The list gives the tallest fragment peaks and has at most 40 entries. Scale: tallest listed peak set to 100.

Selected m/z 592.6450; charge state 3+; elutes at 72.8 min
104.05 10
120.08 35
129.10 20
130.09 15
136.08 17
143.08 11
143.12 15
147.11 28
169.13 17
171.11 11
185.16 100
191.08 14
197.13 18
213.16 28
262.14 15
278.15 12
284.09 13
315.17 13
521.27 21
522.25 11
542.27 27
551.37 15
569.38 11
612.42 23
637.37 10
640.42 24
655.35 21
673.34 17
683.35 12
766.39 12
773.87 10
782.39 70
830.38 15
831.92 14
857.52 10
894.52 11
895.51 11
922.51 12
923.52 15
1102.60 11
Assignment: IVSMNENMALRAALDK
Estimated probability: 90%
Modifications: none; Elemental formula: C74H130N22O24S2; Precursor error: +3.5 ppm; Share of listed intensity explained: 46%; Backbone bonds with an ion: 7 of 15; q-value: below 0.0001; Protein's organism: Mus musculus; Measured neutral mass: 1774.913 Da; Order not shown by the fragments: S3-M4, N5-E6, N7-M8, A9-L14
Matched peaks:
* 104.05 = M immonium
* 129.10 = y1-H2O
* 130.09 = y1-NH3
* 143.08 = internal AA
* 147.11 = y1
* 185.16 = a2
* 213.16 = b2
* 262.14 = y2
* 673.34 = y12^2
* 773.87 = y14-NH3^2
* 782.39 = y14^2
* 831.92 = y15^2
* 857.52 = y8
* 1102.60 = y10

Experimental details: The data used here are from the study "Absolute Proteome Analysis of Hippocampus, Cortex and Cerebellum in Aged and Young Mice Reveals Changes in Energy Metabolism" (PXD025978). Sample organism: Mus musculus. Digestion of the proteins employed trypsin. For these measurements the instrument was Q Exactive HF and fragmentation was done by HCD.